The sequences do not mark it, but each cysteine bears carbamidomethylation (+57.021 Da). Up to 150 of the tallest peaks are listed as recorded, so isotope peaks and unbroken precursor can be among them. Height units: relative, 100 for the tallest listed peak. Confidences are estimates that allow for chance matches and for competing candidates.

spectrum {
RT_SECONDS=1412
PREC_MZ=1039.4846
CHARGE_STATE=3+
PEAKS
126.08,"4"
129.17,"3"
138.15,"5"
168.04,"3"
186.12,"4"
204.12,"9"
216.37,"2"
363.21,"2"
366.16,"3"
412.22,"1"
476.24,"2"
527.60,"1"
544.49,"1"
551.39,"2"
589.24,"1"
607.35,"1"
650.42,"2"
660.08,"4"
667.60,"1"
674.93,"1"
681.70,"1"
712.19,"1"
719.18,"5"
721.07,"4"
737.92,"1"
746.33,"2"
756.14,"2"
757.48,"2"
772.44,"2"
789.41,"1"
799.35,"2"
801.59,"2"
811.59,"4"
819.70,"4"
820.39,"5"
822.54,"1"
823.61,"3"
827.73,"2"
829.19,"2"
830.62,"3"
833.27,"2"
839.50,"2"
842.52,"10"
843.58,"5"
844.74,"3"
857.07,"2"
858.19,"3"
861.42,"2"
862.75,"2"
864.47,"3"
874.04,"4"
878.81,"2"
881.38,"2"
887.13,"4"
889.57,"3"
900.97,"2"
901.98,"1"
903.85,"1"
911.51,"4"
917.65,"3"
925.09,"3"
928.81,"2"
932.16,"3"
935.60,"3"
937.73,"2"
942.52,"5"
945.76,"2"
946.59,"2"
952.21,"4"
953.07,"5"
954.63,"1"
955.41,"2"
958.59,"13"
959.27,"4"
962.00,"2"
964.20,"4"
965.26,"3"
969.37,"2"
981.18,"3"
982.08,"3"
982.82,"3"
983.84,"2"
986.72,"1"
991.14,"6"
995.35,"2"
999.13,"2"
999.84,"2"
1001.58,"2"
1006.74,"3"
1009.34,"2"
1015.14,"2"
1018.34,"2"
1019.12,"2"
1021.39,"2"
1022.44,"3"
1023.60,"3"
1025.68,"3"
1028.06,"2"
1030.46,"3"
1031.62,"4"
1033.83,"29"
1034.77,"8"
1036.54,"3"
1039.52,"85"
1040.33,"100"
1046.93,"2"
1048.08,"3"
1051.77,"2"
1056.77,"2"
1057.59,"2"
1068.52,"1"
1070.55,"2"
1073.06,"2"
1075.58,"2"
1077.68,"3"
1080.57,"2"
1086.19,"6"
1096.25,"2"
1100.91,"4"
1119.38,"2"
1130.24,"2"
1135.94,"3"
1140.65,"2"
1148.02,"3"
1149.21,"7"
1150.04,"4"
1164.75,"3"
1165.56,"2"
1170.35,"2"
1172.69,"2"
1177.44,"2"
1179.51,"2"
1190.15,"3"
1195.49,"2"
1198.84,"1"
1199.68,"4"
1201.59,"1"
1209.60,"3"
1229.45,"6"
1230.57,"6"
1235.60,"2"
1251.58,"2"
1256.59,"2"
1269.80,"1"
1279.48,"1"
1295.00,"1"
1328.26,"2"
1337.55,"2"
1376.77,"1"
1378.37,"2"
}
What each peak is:
mz,ion
363.21,y3
719.18,y6
820.39,y15++
928.81,y17++
964.20,y18++
1100.91,y21++
1164.75,y22++
1229.45,y23++
958.59,y27+++
589.24,b5
789.41,b7
881.38,b17++
1030.46,b20++
1199.68,b23++
129.17,y1-H2O
1077.68,b21-H2O++
1033.83,parent-H2O+++
Match: EDSKEAEKSGEATDGARPQ[Deamidated]ALPEPMQESK
Certainty: 90%
Chemical formula: C127H206N36O53S | Calculated monoisotopic mass: 3115.4252 Da | Precursor error: +2.2 ppm | Intensity explained: 15% | Bonds covered: 12 of 28 | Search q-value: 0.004 | From protein: Chromogranin-A (CHGA, P10645) | Neutral mass: 3115.432 Da | Order taken from the database: E1-D2, S3-E5, S9-E11, T13-D14, G15-R17, P18-A20, L21-E23, P24-Q26, E27-K29

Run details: Organism: Homo sapiens. The sample was digested using trypsin. The instrument was Orbitrap Fusion Lumos, and the fragmentation method was HCD. Expect fragment mass errors of up to 0.5 m/z.